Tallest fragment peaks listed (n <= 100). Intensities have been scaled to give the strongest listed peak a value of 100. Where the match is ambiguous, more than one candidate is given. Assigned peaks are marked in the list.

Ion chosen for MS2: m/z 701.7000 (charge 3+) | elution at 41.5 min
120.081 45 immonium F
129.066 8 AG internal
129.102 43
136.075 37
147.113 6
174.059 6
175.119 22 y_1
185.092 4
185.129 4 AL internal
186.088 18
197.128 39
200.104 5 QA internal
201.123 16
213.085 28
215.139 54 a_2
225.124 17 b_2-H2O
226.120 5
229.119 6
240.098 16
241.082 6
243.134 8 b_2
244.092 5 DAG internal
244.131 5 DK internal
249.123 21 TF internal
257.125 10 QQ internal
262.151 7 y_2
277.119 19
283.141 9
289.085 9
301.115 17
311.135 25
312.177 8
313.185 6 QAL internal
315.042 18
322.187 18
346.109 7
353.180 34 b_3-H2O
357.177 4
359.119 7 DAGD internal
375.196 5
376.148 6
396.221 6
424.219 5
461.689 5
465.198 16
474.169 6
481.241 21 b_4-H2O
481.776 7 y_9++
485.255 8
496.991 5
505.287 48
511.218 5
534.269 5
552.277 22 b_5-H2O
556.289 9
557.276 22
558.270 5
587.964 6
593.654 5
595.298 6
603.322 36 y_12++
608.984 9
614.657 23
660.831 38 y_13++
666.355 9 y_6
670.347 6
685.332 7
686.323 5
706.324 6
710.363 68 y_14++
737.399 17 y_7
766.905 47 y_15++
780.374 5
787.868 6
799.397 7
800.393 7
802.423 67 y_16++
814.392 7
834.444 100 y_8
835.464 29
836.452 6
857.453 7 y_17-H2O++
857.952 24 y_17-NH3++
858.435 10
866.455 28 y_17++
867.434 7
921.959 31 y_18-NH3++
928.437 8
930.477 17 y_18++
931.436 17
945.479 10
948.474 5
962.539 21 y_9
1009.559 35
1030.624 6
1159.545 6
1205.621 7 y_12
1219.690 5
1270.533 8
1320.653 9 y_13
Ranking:
1. EIQQALVDAGDKPATFVGSR at M+1 | 90%
Modified residues: none
Formula: C91H148N26O31
Calculated monoisotopic mass: 2101.0804 Da
Explained intensity: 52%
Bonds covered: 13 of 19
Precursor neutral mass: 2102.078 Da (M+1 peak)

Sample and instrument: The analysed material came from Homo sapiens. Protein cleavage by trypsin. Fragmentation technique: HCD.